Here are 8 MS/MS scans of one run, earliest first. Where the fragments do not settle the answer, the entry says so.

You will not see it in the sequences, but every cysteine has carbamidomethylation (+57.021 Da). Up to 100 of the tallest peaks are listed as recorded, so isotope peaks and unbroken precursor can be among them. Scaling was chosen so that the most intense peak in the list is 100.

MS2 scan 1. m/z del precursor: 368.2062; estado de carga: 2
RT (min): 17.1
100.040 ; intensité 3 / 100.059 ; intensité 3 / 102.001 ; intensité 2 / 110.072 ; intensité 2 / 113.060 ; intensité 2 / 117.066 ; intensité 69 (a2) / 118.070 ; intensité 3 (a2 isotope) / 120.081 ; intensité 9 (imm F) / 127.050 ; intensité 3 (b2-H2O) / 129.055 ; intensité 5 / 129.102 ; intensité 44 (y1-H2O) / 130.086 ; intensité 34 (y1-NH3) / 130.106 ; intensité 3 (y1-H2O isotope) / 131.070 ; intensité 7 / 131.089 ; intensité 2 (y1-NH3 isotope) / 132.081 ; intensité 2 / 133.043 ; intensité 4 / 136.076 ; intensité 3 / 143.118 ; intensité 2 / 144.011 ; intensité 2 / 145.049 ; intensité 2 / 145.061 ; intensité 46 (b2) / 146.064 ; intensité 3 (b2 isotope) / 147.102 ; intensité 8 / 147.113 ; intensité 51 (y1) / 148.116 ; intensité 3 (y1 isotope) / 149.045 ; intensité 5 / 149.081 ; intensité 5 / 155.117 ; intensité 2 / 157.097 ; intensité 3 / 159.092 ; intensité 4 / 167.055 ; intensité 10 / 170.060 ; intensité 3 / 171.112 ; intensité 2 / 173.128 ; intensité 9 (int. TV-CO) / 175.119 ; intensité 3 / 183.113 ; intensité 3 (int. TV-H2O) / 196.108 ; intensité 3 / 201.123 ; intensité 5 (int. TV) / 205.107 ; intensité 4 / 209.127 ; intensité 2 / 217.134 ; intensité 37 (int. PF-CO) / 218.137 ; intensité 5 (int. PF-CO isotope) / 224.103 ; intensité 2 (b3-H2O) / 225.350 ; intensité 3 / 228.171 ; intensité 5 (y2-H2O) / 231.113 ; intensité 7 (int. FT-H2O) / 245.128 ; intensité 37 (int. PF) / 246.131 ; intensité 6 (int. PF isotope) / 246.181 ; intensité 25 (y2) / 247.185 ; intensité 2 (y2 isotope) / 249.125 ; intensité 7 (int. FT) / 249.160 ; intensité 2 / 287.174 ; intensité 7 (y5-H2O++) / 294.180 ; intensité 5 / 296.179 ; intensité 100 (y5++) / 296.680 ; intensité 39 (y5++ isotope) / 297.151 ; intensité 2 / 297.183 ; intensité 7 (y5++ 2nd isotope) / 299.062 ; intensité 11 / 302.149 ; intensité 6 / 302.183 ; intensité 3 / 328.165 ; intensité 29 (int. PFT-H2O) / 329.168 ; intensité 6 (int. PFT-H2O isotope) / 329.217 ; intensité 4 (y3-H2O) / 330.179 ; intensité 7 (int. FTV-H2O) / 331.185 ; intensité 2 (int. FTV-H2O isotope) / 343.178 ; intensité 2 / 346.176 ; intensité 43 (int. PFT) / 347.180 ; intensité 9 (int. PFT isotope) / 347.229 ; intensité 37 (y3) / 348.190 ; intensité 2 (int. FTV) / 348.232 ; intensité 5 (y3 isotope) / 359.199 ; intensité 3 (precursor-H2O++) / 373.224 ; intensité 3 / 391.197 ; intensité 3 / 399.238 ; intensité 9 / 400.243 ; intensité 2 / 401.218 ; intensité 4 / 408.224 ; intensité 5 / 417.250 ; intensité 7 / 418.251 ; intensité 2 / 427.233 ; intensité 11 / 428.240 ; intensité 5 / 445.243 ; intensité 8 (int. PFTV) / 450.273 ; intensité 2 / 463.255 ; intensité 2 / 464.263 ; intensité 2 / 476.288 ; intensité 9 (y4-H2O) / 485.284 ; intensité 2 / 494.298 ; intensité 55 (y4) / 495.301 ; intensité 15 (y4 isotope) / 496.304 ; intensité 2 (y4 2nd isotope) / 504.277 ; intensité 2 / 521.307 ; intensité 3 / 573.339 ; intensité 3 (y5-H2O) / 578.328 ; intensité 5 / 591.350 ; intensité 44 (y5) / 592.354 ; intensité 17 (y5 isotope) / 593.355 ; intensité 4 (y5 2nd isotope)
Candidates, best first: {"GSPFTVK": "probable"}

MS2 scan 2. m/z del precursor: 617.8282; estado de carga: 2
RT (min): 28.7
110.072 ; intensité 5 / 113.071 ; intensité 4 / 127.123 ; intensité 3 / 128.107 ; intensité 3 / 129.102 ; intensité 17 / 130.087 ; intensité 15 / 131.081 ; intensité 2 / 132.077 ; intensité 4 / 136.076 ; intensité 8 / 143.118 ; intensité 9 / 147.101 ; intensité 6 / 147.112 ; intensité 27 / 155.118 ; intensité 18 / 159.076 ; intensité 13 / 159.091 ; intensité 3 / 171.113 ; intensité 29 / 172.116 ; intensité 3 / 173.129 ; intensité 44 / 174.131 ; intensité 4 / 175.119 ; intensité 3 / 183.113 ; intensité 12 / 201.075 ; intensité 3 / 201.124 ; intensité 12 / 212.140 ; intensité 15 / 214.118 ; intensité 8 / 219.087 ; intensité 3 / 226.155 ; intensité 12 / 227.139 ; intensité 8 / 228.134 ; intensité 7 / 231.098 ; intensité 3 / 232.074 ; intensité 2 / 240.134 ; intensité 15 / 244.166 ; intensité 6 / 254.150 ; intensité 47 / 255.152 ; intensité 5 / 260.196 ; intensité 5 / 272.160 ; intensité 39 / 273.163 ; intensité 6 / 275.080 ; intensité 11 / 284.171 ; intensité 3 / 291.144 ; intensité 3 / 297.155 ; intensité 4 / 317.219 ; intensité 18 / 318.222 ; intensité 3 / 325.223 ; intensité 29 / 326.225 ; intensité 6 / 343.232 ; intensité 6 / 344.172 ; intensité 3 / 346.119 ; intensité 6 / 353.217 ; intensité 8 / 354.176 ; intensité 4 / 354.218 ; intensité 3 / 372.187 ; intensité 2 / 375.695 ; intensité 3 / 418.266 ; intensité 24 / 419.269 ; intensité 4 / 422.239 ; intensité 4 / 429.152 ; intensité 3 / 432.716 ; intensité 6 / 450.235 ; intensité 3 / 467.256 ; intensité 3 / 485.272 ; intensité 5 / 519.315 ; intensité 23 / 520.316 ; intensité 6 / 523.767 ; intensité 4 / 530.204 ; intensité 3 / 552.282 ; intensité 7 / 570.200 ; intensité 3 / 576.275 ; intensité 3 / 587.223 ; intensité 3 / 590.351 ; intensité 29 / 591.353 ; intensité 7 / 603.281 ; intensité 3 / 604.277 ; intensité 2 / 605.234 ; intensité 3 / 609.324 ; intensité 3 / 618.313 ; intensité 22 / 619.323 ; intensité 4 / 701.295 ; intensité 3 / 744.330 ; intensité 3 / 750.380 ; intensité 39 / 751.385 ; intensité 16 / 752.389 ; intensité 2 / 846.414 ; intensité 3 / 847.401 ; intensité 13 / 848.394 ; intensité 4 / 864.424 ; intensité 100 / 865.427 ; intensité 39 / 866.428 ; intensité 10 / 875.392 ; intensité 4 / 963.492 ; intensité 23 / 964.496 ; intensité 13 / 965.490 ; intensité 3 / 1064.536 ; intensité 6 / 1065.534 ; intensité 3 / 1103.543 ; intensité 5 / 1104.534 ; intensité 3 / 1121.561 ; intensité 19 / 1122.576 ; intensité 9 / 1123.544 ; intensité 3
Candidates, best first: unassigned

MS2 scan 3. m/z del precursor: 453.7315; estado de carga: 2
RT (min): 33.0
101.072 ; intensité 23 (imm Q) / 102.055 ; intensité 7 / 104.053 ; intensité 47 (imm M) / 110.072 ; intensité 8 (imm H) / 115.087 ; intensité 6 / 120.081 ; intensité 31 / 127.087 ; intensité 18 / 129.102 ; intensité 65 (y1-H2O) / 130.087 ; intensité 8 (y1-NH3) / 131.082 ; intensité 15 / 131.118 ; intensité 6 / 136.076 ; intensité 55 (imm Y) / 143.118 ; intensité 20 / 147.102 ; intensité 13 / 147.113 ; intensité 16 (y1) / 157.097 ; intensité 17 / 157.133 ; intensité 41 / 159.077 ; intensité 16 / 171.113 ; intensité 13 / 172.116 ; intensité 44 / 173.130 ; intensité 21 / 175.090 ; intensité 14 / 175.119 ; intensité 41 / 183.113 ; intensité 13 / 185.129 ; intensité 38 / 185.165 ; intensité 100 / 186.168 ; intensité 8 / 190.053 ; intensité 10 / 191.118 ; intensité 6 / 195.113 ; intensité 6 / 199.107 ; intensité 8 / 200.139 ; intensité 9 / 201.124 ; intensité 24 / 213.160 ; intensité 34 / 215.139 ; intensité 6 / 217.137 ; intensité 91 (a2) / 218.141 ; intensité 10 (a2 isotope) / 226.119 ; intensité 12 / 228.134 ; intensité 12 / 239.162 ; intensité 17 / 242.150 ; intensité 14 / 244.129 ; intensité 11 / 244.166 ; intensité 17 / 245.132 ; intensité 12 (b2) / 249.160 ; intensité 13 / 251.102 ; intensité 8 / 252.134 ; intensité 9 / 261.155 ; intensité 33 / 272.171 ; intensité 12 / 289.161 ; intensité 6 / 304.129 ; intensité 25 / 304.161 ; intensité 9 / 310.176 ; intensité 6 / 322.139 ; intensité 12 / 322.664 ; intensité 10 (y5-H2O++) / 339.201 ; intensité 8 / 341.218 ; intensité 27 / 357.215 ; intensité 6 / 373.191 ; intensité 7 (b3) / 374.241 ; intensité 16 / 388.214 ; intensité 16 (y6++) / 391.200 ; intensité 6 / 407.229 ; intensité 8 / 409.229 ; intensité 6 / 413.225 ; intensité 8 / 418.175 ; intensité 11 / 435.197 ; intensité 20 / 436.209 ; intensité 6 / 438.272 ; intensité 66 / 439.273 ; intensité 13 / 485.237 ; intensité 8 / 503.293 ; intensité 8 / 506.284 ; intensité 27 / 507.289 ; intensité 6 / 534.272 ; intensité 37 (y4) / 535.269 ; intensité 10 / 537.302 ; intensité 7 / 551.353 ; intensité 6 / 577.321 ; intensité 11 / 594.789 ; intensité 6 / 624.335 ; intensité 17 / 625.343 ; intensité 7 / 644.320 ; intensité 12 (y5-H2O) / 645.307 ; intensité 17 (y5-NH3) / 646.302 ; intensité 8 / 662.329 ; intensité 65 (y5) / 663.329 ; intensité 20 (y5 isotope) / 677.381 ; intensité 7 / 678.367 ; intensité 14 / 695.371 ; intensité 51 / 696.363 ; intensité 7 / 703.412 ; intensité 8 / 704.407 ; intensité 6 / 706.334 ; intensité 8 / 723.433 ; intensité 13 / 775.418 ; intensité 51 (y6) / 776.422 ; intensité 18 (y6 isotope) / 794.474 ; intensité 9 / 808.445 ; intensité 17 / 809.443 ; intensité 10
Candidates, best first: {"MIQSYHK": "possible"}

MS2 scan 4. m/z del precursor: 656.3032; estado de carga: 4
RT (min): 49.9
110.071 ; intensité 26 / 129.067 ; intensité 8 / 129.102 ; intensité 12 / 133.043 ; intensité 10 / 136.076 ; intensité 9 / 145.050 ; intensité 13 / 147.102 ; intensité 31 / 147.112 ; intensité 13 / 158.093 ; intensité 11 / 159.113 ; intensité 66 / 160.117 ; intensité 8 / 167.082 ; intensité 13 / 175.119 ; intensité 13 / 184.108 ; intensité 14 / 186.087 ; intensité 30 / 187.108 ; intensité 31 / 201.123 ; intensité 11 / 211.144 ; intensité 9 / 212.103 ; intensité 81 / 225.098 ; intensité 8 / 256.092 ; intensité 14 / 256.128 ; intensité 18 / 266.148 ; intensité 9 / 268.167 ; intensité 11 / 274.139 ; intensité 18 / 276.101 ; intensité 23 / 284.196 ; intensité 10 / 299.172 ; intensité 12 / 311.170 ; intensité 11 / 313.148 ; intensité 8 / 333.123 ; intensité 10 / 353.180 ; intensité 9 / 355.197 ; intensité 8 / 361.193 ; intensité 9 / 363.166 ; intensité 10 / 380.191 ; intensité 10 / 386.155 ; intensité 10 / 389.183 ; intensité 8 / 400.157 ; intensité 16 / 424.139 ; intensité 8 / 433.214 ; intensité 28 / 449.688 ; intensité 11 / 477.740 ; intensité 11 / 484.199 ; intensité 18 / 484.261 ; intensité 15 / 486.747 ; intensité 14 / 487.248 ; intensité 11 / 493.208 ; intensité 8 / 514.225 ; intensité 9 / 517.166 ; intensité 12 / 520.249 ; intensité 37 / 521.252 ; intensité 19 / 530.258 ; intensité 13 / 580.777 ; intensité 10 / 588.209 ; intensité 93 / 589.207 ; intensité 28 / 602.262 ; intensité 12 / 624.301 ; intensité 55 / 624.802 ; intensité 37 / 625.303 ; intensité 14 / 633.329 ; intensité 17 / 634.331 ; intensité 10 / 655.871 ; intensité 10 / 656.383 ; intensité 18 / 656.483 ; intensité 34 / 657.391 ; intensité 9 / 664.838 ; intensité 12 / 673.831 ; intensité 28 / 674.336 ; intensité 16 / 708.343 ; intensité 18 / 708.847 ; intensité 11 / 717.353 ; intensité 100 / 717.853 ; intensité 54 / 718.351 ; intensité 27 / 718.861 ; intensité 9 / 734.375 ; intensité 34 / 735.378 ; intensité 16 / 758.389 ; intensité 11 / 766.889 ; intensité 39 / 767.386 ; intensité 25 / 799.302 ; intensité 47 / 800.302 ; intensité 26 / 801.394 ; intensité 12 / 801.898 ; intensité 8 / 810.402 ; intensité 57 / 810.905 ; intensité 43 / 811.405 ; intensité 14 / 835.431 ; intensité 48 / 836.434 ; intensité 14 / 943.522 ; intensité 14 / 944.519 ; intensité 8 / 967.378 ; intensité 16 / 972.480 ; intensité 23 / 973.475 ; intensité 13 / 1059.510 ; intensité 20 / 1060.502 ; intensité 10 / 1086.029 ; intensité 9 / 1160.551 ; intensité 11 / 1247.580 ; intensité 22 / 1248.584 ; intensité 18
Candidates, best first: unassigned

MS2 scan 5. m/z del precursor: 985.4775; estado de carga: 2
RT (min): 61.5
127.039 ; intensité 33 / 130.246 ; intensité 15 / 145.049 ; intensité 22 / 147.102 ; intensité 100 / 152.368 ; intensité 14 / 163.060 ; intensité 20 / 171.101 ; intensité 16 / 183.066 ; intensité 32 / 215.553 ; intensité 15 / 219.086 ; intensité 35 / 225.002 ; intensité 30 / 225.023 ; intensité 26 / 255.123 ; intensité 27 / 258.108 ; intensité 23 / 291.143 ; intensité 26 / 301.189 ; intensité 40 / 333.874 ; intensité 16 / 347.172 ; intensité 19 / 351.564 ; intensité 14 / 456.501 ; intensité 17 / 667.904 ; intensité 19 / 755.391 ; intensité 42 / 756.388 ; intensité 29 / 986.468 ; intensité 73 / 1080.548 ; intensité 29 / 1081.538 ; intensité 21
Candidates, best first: unassigned

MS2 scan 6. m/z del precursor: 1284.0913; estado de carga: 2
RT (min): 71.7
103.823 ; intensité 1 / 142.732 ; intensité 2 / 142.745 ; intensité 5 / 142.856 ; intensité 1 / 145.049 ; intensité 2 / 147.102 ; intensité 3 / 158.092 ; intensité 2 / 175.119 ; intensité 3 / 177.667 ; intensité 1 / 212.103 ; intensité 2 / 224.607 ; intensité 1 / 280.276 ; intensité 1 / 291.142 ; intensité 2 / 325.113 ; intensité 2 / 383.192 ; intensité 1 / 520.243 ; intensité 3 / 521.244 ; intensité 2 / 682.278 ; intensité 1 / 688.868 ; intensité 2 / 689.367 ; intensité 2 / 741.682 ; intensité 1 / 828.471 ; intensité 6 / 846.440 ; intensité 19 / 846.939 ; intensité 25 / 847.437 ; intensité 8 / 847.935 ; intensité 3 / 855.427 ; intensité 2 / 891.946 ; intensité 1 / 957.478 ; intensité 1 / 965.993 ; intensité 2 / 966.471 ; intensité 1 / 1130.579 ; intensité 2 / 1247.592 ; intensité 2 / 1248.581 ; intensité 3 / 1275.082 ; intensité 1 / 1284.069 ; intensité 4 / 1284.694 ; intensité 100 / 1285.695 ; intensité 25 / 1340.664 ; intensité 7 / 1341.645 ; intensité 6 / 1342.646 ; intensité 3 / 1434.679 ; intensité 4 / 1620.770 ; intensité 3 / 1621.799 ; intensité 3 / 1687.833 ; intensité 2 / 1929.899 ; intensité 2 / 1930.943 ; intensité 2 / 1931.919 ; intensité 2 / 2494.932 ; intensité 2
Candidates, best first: not identified

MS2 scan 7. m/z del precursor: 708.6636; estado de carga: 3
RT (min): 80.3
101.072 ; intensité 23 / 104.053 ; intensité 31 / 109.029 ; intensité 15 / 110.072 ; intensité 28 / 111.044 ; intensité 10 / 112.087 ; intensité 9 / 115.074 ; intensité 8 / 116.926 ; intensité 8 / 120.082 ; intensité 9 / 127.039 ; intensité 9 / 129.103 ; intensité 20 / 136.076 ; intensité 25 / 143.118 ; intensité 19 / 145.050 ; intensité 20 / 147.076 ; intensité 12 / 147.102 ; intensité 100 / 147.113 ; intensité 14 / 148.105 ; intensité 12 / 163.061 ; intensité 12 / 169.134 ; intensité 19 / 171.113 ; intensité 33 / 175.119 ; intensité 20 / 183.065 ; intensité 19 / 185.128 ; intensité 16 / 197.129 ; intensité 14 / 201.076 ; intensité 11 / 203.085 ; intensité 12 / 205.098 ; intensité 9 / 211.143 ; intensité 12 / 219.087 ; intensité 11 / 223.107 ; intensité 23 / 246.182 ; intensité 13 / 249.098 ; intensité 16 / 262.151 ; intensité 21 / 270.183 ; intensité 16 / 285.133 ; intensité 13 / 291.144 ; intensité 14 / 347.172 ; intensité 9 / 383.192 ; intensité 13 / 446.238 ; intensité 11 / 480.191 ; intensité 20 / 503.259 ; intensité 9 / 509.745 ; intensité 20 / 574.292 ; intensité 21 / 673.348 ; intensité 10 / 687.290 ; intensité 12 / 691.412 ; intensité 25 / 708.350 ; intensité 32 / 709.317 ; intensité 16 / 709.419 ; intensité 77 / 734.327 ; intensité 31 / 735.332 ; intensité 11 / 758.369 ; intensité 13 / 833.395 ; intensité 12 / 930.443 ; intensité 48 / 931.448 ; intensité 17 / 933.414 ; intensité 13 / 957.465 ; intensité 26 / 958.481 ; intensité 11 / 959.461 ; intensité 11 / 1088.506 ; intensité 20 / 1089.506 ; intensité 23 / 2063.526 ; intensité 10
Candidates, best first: not identified

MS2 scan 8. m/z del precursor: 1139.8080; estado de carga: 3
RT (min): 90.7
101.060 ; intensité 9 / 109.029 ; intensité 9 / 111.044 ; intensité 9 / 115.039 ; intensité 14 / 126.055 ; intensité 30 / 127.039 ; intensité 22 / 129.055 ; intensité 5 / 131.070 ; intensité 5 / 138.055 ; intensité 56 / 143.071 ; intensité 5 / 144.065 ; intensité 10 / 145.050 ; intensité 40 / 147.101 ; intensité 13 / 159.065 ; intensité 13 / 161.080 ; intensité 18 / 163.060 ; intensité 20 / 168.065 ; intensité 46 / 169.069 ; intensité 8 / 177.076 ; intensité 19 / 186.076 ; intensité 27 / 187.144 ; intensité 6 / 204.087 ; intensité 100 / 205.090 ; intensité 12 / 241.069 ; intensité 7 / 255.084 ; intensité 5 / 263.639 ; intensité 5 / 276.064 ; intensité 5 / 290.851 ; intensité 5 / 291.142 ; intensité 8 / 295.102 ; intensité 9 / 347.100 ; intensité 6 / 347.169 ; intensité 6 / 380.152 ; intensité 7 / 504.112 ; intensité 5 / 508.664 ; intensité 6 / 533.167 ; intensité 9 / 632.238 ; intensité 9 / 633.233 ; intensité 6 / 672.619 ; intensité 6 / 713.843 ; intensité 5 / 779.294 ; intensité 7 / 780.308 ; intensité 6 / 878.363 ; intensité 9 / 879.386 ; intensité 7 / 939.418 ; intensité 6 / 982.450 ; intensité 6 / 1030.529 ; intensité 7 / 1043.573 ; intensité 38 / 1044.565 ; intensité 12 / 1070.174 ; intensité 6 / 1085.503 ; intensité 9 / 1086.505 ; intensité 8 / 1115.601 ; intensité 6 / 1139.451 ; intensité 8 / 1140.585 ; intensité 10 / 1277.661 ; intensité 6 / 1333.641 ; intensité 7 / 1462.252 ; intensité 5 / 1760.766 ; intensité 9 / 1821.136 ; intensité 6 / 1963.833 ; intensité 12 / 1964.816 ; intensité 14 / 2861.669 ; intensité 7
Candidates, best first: not identified

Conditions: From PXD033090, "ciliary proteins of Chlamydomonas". Sample origin: Chlamydomonas reinhardtii. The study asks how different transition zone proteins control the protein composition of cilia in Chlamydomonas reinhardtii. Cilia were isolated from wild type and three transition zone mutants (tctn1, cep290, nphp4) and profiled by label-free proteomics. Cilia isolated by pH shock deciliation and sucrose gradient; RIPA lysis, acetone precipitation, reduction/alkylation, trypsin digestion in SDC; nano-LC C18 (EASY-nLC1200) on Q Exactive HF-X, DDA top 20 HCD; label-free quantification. Sample conditions: strain: 21gr (CC-1690, mt+); genotype: wild type; material: cilia. For digestion, trypsin was used. Ion dissociation was performed by HCD.